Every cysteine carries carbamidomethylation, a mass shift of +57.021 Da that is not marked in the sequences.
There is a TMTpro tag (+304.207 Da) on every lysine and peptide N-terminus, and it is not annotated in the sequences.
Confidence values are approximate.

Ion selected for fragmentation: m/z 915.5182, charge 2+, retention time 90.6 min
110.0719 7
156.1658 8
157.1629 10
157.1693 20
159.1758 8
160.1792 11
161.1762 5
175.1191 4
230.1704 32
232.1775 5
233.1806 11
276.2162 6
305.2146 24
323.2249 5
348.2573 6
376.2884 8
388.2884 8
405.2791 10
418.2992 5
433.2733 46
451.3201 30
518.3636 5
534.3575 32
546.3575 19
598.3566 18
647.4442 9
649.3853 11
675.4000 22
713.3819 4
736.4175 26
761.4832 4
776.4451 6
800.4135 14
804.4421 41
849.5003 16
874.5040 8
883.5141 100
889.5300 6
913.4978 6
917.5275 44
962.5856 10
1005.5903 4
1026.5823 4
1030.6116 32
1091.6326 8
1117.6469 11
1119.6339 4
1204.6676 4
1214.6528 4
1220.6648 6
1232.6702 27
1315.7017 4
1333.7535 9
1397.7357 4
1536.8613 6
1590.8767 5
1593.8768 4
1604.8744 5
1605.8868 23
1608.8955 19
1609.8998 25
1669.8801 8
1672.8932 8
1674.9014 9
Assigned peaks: 451.32 = y1; 598.36 = y2; 713.38 = y3; 800.41 = y4; 913.50 = y5; 1026.58 = y6; 433.27 = b1; 546.36 = b2; 675.40 = b3; 804.44 = b4; 917.53 = b5; 1030.61 = b6; 1117.65 = b7; 1232.67 = b8; 534.36 = y2-CH4SO; 649.39 = y3-CH4SO; 736.42 = y4-CH4SO; 849.50 = y5-CH4SO; 962.59 = y6-CH4SO; 1091.63 = y7-CH4SO; 1220.66 = y8-CH4SO; 1333.75 = y9-CH4SO; 1214.65 = b8-H2O; 1315.70 = b9-CH4SO; 405.28 = a1; 518.36 = a2; 776.45 = a4; 889.53 = a5; 1204.67 = a8; 883.51 = prec-CH4SO++; 305.21 = whole tag
Best match: QLEELLSDM[Oxidation]K
Confidence in the match: confident
Elemental formula: C67[13C]14H138N14[15N]4O26S | Theoretical neutral mass: 1829.0101 Da | Precursor mass error: +6.4 ppm | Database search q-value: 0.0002 | Observed mass: 1829.022 Da

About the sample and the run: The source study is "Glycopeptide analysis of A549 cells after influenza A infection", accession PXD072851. The sample: organism: Homo sapiens; influenza A virus; strain: A549; material: cells; fraction: F14. Proteins were digested with trypsin. Ions fragmented via HCD.